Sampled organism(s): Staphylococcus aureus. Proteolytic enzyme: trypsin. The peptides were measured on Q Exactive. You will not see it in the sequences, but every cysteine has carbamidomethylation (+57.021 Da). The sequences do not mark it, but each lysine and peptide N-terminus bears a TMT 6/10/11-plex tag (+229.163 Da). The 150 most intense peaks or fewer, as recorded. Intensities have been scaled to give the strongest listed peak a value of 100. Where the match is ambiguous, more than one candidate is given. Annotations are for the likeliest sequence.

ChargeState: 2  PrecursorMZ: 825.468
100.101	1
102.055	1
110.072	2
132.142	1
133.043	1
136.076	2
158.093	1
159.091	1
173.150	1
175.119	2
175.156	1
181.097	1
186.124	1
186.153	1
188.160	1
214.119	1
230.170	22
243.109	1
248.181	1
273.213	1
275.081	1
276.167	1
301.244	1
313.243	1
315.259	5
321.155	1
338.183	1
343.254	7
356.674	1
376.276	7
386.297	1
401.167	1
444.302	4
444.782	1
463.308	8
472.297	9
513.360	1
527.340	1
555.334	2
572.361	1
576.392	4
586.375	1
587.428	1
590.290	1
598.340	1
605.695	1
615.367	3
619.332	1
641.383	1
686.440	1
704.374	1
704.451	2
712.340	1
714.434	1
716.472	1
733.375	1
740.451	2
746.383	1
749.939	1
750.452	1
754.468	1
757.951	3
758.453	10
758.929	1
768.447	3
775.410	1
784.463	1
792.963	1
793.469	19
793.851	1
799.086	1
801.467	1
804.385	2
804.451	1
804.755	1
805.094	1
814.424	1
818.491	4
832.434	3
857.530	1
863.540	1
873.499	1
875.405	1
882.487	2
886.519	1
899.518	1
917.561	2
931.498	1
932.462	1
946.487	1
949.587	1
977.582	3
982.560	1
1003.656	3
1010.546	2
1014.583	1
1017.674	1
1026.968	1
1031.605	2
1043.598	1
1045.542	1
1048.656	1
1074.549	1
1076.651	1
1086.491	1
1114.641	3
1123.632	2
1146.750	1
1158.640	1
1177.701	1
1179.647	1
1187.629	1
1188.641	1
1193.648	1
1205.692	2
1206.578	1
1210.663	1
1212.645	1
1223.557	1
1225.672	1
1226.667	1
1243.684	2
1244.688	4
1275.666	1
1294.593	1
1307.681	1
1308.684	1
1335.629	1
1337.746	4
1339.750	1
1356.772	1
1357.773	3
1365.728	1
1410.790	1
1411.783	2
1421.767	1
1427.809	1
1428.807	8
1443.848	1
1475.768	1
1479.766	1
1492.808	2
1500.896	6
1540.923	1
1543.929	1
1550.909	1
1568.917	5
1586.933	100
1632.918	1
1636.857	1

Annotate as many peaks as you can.
mz,ion
102.055,immonium E
230.170,cleaved tag
315.259,a1
343.254,b1
376.276,y1
444.302,a2
463.308,y2
472.297,b2
555.334,b3-CH4SO
576.392,y3
619.332,b3
686.440,y4-H2O
704.451,y4
733.375,b4
768.447,b5-CH4SO
793.469,parent-CH4SO++
801.467,y5-NH3
818.491,y5
882.487,b6-CH4SO
917.561,y6
946.487,b6
1010.546,b7-CH4SO
1014.583,y7-NH3
1031.605,y7
1074.549,b7
1114.641,y8-CH4SO
1123.632,b8-CH4SO
1187.629,b8
1210.663,b9-CH4SO
1243.684,y9-CH4SO
1307.681,y9

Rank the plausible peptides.
1. LEM(+15.99)NVNQLSK (high, 99%)